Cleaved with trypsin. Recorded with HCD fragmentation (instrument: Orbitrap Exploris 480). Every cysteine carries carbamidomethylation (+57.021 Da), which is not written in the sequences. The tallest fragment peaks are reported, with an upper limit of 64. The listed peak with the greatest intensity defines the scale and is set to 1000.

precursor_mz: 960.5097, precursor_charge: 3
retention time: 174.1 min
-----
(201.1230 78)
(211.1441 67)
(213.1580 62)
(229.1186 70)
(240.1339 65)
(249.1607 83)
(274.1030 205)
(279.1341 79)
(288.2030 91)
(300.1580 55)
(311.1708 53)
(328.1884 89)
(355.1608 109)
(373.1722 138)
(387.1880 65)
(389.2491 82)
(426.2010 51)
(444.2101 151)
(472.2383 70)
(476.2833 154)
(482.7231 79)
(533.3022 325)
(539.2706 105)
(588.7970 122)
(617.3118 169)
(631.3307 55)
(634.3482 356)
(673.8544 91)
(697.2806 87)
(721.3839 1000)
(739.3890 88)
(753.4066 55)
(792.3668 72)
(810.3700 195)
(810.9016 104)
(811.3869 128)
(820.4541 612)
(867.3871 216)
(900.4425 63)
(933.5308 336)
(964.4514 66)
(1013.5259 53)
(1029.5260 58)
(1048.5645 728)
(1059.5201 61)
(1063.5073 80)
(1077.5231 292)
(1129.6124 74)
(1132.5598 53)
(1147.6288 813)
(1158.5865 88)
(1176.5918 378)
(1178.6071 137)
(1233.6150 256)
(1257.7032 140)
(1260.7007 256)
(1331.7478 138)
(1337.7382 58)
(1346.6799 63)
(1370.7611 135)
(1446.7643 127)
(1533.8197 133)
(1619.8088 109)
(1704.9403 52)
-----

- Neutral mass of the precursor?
  2878.507 Da, the result of (m/z minus 1.00728) times 3.

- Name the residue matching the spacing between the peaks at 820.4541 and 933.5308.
  Measured gap 113.0767 versus residue mass 113.0841: a match to leucine or isoleucine (L/I).

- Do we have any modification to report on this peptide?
  Yes, the following: oxidation on M5.

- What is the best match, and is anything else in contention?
  LYGSM(+15.99)ELGPLVGLSDAIVDLVSTGSTLR - 99%

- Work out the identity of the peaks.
  201.1230 is LS internal; 211.1441 is PL internal; 213.1580 is LV internal; 229.1186 is DL internal; 249.1607 is a2; 274.1030 is SDA internal; 288.2030 is y2; 328.1884 is IVD internal; 373.1722 is GLSD internal; 387.1880 is LSDA internal; 389.2491 is y3; 476.2833 is y4; 533.3022 is y5; 634.3482 is y6; 697.2806 is b6; 721.3839 is y7; 792.3668 is b7-H2O; 810.3700 is b7; 820.4541 is y8; 867.3871 is b8; 900.4425 is b9-CH4SO; 933.5308 is y9; 964.4514 is b9; 1013.5259 is b10-CH4SO; 1048.5645 is y10; 1059.5201 is b10-H2O; 1077.5231 is b10; 1129.6124 is y11-H2O; 1147.6288 is y11; 1158.5865 is b11-H2O; 1176.5918 is b11; 1233.6150 is b12; 1260.7007 is y12; 1331.7478 is y13; 1346.6799 is b13; 1446.7643 is y14; 1533.8197 is y15; 1619.8088 is b16

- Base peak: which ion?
  Identity of m/z 721.3839: y7 - the last 7 residues (STGSTLR), charge 1+.